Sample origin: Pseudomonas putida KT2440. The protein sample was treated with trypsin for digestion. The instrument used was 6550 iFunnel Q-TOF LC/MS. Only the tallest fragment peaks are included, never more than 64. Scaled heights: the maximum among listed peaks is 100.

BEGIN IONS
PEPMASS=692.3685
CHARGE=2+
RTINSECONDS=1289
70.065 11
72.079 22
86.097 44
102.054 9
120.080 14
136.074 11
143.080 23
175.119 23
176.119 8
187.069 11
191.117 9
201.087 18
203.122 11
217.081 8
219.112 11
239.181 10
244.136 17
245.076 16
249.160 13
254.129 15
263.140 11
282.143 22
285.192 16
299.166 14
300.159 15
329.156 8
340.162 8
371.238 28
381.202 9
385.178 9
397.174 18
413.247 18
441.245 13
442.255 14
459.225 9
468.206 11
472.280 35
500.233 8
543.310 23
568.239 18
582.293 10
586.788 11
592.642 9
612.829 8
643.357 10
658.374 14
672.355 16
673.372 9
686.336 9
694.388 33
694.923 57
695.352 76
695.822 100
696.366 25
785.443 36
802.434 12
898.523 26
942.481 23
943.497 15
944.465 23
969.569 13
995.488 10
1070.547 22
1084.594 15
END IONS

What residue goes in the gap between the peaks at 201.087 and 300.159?
The residue mass of valine (V) is 99.068, which matches the gap of 99.072.

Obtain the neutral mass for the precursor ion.
That works out to 1382.722 Da: (m/z − 1.00728) × 2.

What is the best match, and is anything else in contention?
{"EAVDALIEAPEVK": "99%"}

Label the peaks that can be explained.
70.065 [immonium P], 72.079 [immonium V], 86.097 [immonium L/I], 102.054 [a1], 201.087 [b2], 282.143 [b3-H2O], 300.159 [b3], 397.174 [b4-H2O], 441.245 [y8-NH3^2+], 468.206 [b5-H2O], 472.280 [y4], 543.310 [y5], 672.355 [y6], 694.388 [b7-H2O], 785.443 [y7], 898.523 [y8], 969.569 [y9], 1084.594 [y10]

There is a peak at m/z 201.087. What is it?
mz=201.087; ion=b2; description=the first 2 residues (EA), charge 1+